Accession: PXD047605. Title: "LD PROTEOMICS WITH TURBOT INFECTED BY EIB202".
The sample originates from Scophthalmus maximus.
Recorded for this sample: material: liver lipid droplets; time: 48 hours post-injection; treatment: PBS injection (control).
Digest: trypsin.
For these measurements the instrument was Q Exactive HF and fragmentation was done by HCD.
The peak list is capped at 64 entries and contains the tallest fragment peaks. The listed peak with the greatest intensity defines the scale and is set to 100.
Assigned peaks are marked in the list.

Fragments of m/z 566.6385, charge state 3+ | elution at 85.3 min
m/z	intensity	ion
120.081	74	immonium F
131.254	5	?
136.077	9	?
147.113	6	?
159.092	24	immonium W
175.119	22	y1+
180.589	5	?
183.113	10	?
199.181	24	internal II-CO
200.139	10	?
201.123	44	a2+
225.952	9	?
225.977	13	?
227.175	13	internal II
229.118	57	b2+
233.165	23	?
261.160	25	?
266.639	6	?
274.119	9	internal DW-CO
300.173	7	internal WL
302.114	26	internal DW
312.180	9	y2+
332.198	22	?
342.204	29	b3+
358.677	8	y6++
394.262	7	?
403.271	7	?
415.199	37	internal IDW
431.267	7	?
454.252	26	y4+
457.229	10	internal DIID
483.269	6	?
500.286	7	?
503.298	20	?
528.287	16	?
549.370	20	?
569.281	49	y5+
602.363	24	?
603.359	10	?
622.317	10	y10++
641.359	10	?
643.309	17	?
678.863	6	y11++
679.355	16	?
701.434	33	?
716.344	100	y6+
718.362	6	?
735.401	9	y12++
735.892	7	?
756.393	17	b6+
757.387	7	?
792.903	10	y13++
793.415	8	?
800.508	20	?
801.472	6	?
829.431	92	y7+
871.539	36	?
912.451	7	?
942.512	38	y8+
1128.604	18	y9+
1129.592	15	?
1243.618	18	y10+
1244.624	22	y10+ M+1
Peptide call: IDIIDWLLFDAAHR
Chance of being right: 0.99
PTMs: none
Chemical formula: C80H120N20O21
Calculated mass: 1696.8937 Da
Share of listed intensity explained: 64%
Bonds covered: 12 of 13
Measured neutral mass: 1696.894 Da
Looks chimeric with: FLAVVVSALGR/2 at m/z 566.35, with 261.160 -> b2+; 332.198 -> b3+; 431.267 -> b4+; 602.363 -> y6+; 701.434 -> y7+; 871.539 -> y9+